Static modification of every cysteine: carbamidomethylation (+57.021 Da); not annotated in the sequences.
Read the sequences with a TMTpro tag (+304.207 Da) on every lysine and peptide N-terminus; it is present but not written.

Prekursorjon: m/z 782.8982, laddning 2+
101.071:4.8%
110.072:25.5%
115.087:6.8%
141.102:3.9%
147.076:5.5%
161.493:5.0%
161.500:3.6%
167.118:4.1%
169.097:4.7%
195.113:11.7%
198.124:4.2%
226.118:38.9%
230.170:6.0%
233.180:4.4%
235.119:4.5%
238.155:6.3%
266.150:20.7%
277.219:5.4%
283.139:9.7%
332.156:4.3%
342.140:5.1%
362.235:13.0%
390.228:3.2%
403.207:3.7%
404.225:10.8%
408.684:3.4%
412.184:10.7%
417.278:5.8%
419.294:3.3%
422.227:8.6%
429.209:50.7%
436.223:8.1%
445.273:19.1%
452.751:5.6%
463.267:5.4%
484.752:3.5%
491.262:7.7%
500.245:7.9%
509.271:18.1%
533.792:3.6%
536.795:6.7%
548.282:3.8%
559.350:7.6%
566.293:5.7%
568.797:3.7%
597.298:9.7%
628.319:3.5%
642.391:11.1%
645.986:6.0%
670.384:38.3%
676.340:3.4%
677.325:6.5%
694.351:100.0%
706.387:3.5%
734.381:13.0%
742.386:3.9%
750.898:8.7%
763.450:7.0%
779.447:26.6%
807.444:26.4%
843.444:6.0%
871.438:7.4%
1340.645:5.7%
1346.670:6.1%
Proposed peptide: GM[Oxidation]PQHPPAPQGQ (99%)
Modifications: oxidation on M2
Monoisotopic mass: 1563.7789 Da
Share of listed intensity explained: 73%
Species: Homo sapiens
Observed mass: 1563.782 Da
Order not shown by the fragments: P3-Q4, Q10-G11
Fragment assignments: 147.076 [y1], 332.156 [y3], 429.209 [y4], 500.245 [y5], 597.298 [y6], 694.351 [y7], 362.235 [b1], 509.271 [b2], 734.381 [b4], 871.438 [b5], 484.752 [b6^2], 568.797 [b8^2], 412.184 [y4-NH3], 677.325 [y7-NH3], 445.273 [b2-CH4SO], 491.262 [b2-H2O], 670.384 [b4-CH4SO], 807.444 [b5-CH4SO], 706.387 [a4], 843.444 [a5], 750.898 [precursor-CH4SO^2], 141.102 [int PA-CO], 167.118 [int PP-CO], 169.097 [int PA], 195.113 [int PP], 198.124 [int PQ-CO], 226.118 [int PQ], 235.119 [int HP], 266.150 [int PPA], 283.139 [int PQG], 403.207 [int HPPA], 548.282 [int PPAPQG], 628.319 [int PQHPPA], 101.071 [imm Q], 110.072 [imm H]

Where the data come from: The sample was taken from Homo sapiens. Sample details: strain: HEK293; material: cells; fraction: 2. Digestion protease: trypsin. Note that the data were acquired on Q Exactive with HCD fragmentation.